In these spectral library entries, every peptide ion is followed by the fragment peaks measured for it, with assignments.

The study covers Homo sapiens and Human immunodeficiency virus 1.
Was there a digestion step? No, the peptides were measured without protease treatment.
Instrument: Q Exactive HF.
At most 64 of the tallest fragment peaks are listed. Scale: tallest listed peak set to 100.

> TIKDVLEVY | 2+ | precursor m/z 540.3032
84.045 4 imm. E-18
84.081 17 imm. K-17
86.097 19 imm. L/I
101.071 2
102.055 3 imm. E
104.053 3
110.072 3
115.087 1
120.081 6
123.117 2
129.102 16
132.102 1
136.076 9 imm. Y
140.107 15
145.097 4
165.055 7
166.086 2
175.090 1
177.086 1
182.081 19 y1
187.145 5 a2
202.108 100
213.952 2
215.140 2 b2
226.155 1
228.123 4
233.150 1
243.134 2
243.155 2
258.134 3
281.150 4 y2
284.186 10
345.177 4
423.286 1
454.230 1
457.230 1 internal DVLE
458.262 1 b4
557.330 2 b5
585.325 6
632.304 2
670.413 1 b6
684.393 2
781.445 1 b7-18
795.365 1
799.456 3 b7
Confidence: 0.99

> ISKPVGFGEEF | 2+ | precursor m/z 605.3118
84.044 9 imm. E-18
84.081 16 imm. K-17
86.097 100 imm. L/I
102.055 31 imm. E
120.081 74 imm. F
129.102 64
136.076 4
159.076 3 internal GE-28
166.086 64 y1
169.133 3 internal PV-28
173.129 13 a2
187.071 19 internal GE
197.128 4 internal PV
201.123 18 b2
205.097 3 internal GF
216.134 22 internal SK
231.113 15
241.082 4 internal EE-18
254.150 5 internal PVG
259.093 6 internal EE
259.107 3
277.118 80 y2-18
295.129 10 y2
298.103 3 internal GEE-18
316.114 13 internal GEE
325.223 5 internal KPV
329.218 4 b3
373.223 6
391.161 5 internal GFGE
395.229 5
401.218 8 internal PVGF
422.239 3
451.229 2
463.182 6 y4-18
507.328 6 b5-18
520.203 4
525.339 6 b5
529.313 8
587.281 14 internal PVGFGE
616.344 3
685.281 5 y6
711.418 6 b7-18
715.376 11
716.324 15
729.428 10 b7
755.402 3
757.418 3
786.450 5 b8
802.408 10
830.402 3
844.419 13
863.392 4 y8-18
881.403 25 y8
887.496 5 a9
897.481 7 b9-18
915.491 22 b9
918.465 3
931.450 15
991.485 3 y9-18
1009.497 17 y9
1026.524 6 b10-18
1044.535 16 b10
1078.517 4 y10-18
1096.528 21 y10
Confidence: 0.99